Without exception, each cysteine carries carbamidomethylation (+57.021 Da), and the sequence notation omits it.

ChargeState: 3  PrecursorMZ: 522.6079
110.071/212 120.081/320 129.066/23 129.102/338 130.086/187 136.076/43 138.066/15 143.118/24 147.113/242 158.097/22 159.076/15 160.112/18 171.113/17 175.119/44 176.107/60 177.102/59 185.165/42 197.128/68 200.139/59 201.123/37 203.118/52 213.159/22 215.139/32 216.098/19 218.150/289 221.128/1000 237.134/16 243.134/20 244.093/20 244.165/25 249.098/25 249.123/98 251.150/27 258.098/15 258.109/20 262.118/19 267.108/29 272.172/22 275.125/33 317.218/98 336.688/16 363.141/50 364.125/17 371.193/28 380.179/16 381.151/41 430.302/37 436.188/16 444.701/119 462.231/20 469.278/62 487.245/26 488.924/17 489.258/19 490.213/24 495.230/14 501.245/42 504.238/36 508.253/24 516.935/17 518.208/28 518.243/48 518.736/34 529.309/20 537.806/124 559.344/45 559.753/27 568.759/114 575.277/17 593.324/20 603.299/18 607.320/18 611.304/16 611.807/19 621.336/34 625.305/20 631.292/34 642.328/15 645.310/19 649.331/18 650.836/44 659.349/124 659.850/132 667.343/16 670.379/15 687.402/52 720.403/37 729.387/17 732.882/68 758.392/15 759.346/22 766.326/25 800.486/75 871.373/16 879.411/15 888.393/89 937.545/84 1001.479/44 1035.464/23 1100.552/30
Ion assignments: y1 +K at 147.113 | y2 +A at 218.150 | y3 +V at 317.218 | y4 +I at 430.302 | y5 +E at 559.344 | y6 +Q at 687.402 | y7 +L at 800.486 | y8 +H at 937.545 | y8(2+) at 469.278 | y9(2+) +H at 537.806 | y11(2+) +NE at 659.349 | y12(2+) +F at 732.882 | y12(3+) at 488.924 | b2 +TF at 249.123 | b6 at 766.326 | b7 +L at 879.411 | b8(2+) +Q at 504.238 | b9(2+) +E at 568.759 | b10(2+) +I at 625.305 | y1-H2O at 129.102 | y1-NH3 at 130.086 | y2-H2O at 200.139 | y2-NH3 at 201.123 | y6-NH3 at 670.379 | y10-H2O(2+) at 593.324 | y11-NH3(2+) at 650.836 | b8-H2O(2+) at 495.230 | b9-H2O(2+) at 559.753 | a2 at 221.128 | parent-NH3(3+) at 516.935 | int. VA-CO at 143.118 | int. VA at 171.113 | int. IV-CO at 185.165 | int. IV at 213.159 | int. EI-CO at 215.139 | int. NE-CO at 216.098 | int. EI at 243.134 | int. NE at 244.093 | int. EH-H2O at 249.098 | int. HL at 251.150 | int. QE at 258.109 | int. FN at 262.118 | int. EH at 267.108 | int. HH at 275.125 | int. NEH-H2O at 363.141 | int. LQE at 371.193 | int. NEH at 381.151 | int. HLQE at 508.253 | int. NEHH at 518.208 | Imm-H at 110.071 | Imm-F at 120.081 | y12(3+) iso1 at 489.258 | y11(2+) iso1 at 659.850
First choice: TFNEHHLQEIVAK
Conf.: high, 99%
Also possible: n/a
Elemental formula: C70H108N20O21
Calculated mass: 1564.7998 Da
Precursor mass error: +1.3 ppm
Matched intensity: 76%
Cleavages seen: 11 of 12
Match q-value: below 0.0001
Protein match: Pyrroline-5-carboxylate reductase (proC, B6EMU8)
Position in protein: 244-256
Taxon: Aliivibrio salmonicida
Neutral mass: 1564.802 Da
Residues whose order the peaks leave open: N3-E4

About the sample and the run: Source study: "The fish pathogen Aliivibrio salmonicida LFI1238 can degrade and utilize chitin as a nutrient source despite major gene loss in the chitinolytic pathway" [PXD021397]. Derived from Aliivibrio salmonicida LFI1238. The sample: strain: LFI1238; medium: minimal medium with 1% beta-chitin as sole carbon source; time: mid-exponential phase. Digestion: trypsin. Fragmentation: HCD; instrument: Q Exactive.